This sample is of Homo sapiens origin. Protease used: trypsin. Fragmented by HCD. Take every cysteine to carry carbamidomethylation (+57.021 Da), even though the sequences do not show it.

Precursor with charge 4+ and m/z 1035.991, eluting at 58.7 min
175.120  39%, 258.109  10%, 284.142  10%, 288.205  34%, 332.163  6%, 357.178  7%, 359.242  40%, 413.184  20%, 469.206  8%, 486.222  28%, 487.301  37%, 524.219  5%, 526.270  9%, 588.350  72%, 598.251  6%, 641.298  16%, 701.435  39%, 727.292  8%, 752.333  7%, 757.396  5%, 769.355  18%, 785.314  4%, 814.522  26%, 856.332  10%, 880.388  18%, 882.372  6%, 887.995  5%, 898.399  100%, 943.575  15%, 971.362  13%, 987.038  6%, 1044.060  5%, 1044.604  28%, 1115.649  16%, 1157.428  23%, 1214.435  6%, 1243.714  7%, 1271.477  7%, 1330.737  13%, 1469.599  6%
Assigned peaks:
| m/z | ion |
|---|---|
| 175.12 | y1 +R |
| 288.21 | y2 +L |
| 359.24 | y3 +A |
| 487.30 | y4 +Q |
| 588.35 | y5 +T |
| 701.44 | y6 +I |
| 814.52 | y7 +L |
| 1044.60 | y9 +TE |
| 1115.65 | y10 +A |
| 1243.71 | y11 +Q |
| 1330.74 | y12 +S |
| 888.00 | y16^2 |
| 987.04 | y18^2 +PT |
| 1044.06 | y20^2 +GG |
| 357.18 | b3 +LDQ |
| 486.22 | b4 +E |
| 769.36 | b6 +PW |
| 898.40 | b7 +E |
| 752.33 | b6-17 |
| 880.39 | b7-18 |
| 258.11 | internal QE |
| 284.14 | internal PW |
| 332.16 | internal PAY |
| 413.18 | internal EPW |
| 469.21 | internal PGGQE |
| 598.25 | internal PGGQEE |
Best hit: LDQEPWEPGGQEEEEDGEGGPTPAYLSQATELITQALR 99%
Chemical formula: C178H270N46O68 | Monoisotopic mass: 4139.9084 Da | From protein: Sorting nexin-15 (SNX15, Q9NRS6) | Position in protein: 244-281 | Measured neutral mass: 4139.935 Da